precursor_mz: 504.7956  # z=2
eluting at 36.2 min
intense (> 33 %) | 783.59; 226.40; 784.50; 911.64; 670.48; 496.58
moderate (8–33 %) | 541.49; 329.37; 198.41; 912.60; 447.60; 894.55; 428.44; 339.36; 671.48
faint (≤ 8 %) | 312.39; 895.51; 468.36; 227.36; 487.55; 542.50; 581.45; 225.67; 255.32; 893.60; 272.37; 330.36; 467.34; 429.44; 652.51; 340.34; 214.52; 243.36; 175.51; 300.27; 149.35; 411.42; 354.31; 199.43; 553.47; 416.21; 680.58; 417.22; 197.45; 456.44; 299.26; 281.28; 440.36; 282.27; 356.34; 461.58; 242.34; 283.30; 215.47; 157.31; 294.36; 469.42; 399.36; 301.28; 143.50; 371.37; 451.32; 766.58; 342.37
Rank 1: PQIELVGPR
Match probability: 0.50
Other candidates: PQLELVGPR [0.50]
I/L variants: identical fragment masses.
Peaks accounted for, assuming the first:
* 198.41 = a2
* 226.40 = b2
* 255.32 = y2-NH3
* 272.37 = y2
* 312.39 = y3-NH3
* 329.37 = y3
* 339.36 = b3
* 428.44 = y4
* 429.44 = y4 isotope
* 447.60 = y8-H2O 2+
* 468.36 = b4
* 469.42 = b4 isotope
* 541.49 = y5
* 542.50 = y5 isotope
* 581.45 = b5
* 670.48 = y6
* 671.48 = y6 isotope
* 783.59 = y7
* 784.50 = y7 isotope
* 893.60 = y8-H2O
* 894.55 = y8-NH3
* 895.51 = y8-NH3 isotope
* 911.64 = y8
* 912.60 = y8 isotope

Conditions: The analysed material came from Mus musculus. The sample: strain: C57BL/6J; material: sciatic nerve myelin fraction (pooled nerves); extract: myelin isolated by sucrose gradient ultracentrifugation. Enzyme: trypsin. Mass spectrometer Orbitrap Fusion Lumos, fragmentation HCD. The fragment scans are low resolution (about ±0.5 m/z).